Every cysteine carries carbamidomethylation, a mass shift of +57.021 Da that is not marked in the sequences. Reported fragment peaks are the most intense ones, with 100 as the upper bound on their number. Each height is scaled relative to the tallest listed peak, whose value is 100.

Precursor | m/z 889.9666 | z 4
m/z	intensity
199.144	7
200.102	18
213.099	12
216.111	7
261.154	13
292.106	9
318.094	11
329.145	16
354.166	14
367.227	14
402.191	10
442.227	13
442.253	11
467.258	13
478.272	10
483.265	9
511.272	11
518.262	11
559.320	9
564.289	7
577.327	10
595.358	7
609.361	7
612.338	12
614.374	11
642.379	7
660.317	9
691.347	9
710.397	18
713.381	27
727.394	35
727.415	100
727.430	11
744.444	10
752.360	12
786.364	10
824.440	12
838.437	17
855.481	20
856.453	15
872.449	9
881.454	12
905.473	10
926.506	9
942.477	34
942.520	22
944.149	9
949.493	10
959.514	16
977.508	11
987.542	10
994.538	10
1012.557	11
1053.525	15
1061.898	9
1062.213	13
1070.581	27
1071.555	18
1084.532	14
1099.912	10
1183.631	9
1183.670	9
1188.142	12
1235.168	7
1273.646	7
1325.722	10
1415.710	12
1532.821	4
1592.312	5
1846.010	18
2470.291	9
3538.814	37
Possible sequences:
* AQELGLTWLAEIGAHGVVAGPDSTLQSQPANAINK, good
Mods: none
Elemental formula: C156H250N44O51
Theoretical neutral mass: 3555.8322 Da
Precursor mass error: +1.4 ppm
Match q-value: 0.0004
Neutral mass: 3555.837 Da
Fragment matches: 200.102 (b2), 261.154 (y2), 329.145 (b3), 442.227 (b4), 559.320 (y5), 612.338 (b6), 710.397 (y7-NH3), 713.381 (b7), 727.415 (y7), 824.440 (b16(2+)), 838.437 (y8-NH3), 855.481 (y8), 881.454 (b8-H2O), 987.542 (b20(2+)), 994.538 (b9-H2O), 1012.557 (b9), 1053.525 (y10-NH3), 1183.631 (y11), 1325.722 (b12), 1415.710 (b28(2+)), 1592.312 (b32(2+)), 1846.010 (b18), 2470.291 (b25-NH3)

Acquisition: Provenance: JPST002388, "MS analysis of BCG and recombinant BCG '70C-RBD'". Conditions of this sample: organism: Mycobacterium bovis BCG; medium: Sauton medium; extract: SDS-PAGE gel band, in-gel trypsin digest. The enzyme used for digestion was trypsin. Note that the instrument was TripleTOF 5600.